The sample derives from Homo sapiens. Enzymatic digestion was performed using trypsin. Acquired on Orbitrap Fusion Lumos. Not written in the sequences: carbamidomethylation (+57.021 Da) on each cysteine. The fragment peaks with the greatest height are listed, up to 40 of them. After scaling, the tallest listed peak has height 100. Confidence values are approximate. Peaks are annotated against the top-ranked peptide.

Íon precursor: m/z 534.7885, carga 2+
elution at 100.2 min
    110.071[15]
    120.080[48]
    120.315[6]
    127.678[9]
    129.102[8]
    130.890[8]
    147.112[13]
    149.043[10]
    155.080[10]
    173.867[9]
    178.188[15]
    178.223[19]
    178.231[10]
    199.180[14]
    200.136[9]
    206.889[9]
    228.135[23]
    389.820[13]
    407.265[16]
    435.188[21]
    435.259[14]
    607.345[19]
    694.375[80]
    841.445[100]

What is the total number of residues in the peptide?
A total of 10 residues.

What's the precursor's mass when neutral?
With 1.00728 as the proton mass, (m/z − 1.00728) × 2 = 1067.562 Da.

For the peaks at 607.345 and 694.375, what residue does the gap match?
The difference is 87.030, which corresponds to serine (S), residue mass 87.032.

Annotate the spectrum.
{"120.08": "imm(F)", "129.10": "y1-H2O", "147.11": "y1", "200.14": "a3", "228.14": "b3", "407.27": "y3", "435.19": "internal-FSAE", "607.35": "y5", "694.38": "y6", "841.45": "y7"}

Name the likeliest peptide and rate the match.
GGIFSAEFLK
Reliability: 0.99
Alternative assignments: none

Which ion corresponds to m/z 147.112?
The signal at m/z 147.112 is annotated y1: the last residue (K), charge 1+.